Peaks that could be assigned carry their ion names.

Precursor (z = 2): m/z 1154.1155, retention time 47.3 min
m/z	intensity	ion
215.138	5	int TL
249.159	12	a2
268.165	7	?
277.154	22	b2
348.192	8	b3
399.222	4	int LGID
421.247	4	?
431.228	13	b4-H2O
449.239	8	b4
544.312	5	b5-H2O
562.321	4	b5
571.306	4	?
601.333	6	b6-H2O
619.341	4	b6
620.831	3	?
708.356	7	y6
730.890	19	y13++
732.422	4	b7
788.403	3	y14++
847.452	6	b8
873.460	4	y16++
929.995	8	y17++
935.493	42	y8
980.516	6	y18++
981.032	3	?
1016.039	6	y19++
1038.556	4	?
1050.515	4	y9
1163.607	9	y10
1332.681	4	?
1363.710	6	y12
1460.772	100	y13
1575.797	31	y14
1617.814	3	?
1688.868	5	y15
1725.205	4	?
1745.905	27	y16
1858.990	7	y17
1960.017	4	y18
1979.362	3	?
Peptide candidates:
#1 YLATLGIDPSILDARPSEFTK, probability 0.99
Chemical formula: C105H167N25O33; Monoisotopic mass: 2306.2158 Da; Backbone bonds with an ion: 12 of 20; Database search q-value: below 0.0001; Protein: Putative exocyst complex component sec3 protein (CTHT_0043330, G0S8T7); Organism: Chaetomium thermophilum; Order not shown by the fragments: Y1-L2, S10-I11, A14-R15, P16-K21

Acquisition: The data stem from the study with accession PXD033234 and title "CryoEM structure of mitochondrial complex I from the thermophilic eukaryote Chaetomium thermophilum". The sample comes from Thermochaetoides thermophila. Conditions of this sample: material: purified mitochondrial complex I. For digestion, trypsin was used. The instrument was Orbitrap Fusion Lumos, and the fragmentation method was HCD.